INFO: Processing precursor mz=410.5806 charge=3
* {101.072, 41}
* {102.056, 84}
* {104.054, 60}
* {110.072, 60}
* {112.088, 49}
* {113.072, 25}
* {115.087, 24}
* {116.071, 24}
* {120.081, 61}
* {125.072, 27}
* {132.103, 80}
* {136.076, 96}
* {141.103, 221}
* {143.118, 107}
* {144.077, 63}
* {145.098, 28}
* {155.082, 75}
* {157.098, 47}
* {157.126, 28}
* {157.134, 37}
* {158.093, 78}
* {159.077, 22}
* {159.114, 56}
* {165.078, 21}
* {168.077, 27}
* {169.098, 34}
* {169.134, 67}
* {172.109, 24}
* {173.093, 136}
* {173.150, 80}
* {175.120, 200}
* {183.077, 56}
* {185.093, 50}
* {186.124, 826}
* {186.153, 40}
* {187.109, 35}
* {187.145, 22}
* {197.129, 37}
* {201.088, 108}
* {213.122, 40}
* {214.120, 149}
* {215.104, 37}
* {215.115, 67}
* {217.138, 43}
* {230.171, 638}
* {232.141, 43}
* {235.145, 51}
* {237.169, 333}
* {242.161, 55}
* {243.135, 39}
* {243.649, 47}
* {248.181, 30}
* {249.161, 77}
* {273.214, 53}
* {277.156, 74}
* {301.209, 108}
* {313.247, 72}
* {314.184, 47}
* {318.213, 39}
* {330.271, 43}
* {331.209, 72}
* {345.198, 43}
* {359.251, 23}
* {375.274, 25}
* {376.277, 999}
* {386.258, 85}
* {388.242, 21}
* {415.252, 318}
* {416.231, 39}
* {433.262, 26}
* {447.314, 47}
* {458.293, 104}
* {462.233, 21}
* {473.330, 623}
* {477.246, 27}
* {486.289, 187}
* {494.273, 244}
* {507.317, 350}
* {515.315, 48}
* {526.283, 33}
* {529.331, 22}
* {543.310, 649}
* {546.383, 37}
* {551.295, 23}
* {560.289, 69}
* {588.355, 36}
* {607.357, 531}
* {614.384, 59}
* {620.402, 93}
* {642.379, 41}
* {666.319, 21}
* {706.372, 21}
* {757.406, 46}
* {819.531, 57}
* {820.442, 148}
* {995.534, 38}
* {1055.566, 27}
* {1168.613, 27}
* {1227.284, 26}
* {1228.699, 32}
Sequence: (+229.16)-ANAGVDPK(+229.16)
Confidence: 99%
Lower-ranked matches: nothing close
Modifications: a TMT 6/10/11-plex tag on the N-terminus and a TMT 6/10/11-plex tag on K8; Cleavages seen: 7 of 7; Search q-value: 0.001; Protein's organism: Cupriavidus necator; Measured neutral mass: 1228.720 Da; Residues whose order the peaks leave open: none
Labelled peaks: 230.171 = cleaved tag | 237.169 = y2²⁺ | 273.214 = a1 | 301.209 = b1 | 359.251 = y1-NH3 | 376.277 = y1 | 415.252 = b2 | 458.293 = a3 | 473.330 = y2 | 486.289 = b3 | 515.315 = a4 | 526.283 = b4-NH3 | 543.310 = b4 | 588.355 = y3 | 614.384 = a5 | 642.379 = b5 | 757.406 = b6

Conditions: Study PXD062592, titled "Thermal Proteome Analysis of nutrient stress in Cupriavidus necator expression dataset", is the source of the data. Sample species: Cupriavidus necator H16. Sample conditions: strain: H16; material: cells. Peptides were generated by digestion with trypsin. Instrument for these spectra: Q Exactive. Charge deconvolution was applied to those fragments whose charge was readable.